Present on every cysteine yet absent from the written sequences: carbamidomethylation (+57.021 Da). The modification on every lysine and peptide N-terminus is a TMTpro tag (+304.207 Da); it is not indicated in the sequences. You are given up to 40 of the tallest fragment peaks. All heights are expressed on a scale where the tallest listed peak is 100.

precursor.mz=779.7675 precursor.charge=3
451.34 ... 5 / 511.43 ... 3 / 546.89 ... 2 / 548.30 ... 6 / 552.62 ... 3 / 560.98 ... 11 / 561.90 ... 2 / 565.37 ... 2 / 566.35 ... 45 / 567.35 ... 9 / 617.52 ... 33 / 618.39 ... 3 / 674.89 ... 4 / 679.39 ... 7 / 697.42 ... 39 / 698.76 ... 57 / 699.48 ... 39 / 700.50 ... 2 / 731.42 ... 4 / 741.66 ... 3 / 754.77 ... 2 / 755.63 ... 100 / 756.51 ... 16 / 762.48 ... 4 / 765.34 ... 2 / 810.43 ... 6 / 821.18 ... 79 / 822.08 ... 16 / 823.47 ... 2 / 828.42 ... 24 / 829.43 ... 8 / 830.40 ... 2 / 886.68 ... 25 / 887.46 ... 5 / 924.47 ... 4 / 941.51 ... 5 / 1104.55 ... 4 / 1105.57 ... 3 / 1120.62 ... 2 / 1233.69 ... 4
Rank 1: SAAIYNPVIYIMMN(+0.98)K (confidence 0.99)
Theoretical neutral mass: 2336.2769 Da
Backbone bonds with an ion: 8 of 14
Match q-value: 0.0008
Protein match: Rhodopsin (RHO, P08100)
Neutral mass: 2336.281 Da
Assigned peaks:
- b11++, 755.63
- b12++, 821.18
- b10++, 698.76
- y2, 566.35
- y3, 697.42
- b9++, 617.52
- b13++, 886.68
- y4, 828.42
- b8++, 560.98
- y2 M+1, 567.35
- y4 M+1, 829.43
- y3-H2O, 679.39
- y2-H2O, 548.30
- y1, 451.34
- y5, 941.51
- y6, 1104.55
- b9, 1233.69
- b7++, 511.43
- y6 M+1, 1105.57
- b8, 1120.62

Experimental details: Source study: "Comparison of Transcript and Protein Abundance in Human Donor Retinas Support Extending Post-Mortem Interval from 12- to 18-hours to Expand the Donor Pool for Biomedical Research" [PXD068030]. Sampled organism(s): Homo sapiens. Experimental condition: material: retina (macular punch inferior to fovea); mixed in multiplex: post-mortem interval 12 h and 18 h, 7 donors; fraction: high pH fraction 34% acetonitrile. The sample was digested using trypsin. Note that the data were acquired on Orbitrap Eclipse with CID fragmentation. Low-resolution MS/MS; allow 0.5 m/z on fragment masses.